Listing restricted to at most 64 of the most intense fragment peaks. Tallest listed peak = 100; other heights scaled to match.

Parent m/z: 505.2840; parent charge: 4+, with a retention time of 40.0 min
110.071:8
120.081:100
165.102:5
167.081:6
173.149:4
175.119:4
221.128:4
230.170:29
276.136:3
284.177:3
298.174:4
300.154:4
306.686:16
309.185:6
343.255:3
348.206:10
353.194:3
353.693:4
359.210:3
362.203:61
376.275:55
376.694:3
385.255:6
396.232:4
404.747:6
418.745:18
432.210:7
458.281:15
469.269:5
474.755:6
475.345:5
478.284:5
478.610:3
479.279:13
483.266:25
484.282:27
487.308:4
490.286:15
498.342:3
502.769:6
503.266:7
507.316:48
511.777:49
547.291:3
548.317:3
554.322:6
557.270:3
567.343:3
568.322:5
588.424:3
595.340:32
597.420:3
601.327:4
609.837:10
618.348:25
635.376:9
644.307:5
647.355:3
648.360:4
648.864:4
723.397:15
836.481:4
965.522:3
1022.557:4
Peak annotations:
110.071,immonium H
120.081,immonium F
230.170,whole tag
276.136,int. FQ
298.174,b3++
300.154,int. LEG
343.255,b1
353.194,b4-H2O++
353.693,b4-NH3++
362.203,b4++
376.275,y1
418.745,b5++
458.281,b2
474.755,b6-NH3++
483.266,b6++
490.286,y2-NH3
502.769,b7-H2O++
503.266,b7-NH3++
507.316,y2
511.777,b7++
567.343,a3
568.322,b8++
595.340,b3
609.837,b9-H2O++
618.348,y3-NH3
635.376,y3
648.360,y9++
648.864,y9++ iso1
723.397,b4
836.481,b5
965.522,b6
Matches:
1) [+229.1629]-LN[+0.9840]HQLEGLTFQMK[+229.1629] [secure, 99%]
Modifications: a TMT 6/10/11-plex tag on the N-terminus, deamidation on N2 and a TMT 6/10/11-plex tag on K13
Precursor error: -0.2 ppm
Matched intensity: 75%
Protein: Apolipoprotein A-IV (APOA4, P06727)
Residues: 234-246
Order not fixed by the main ion series: T9-F10

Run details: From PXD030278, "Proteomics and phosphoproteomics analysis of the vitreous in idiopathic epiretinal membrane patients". Species sampled: Homo sapiens. Sample details: material: vitreous humor. Protein cleavage by trypsin. Fragmentation: HCD; instrument: Orbitrap Exploris 480.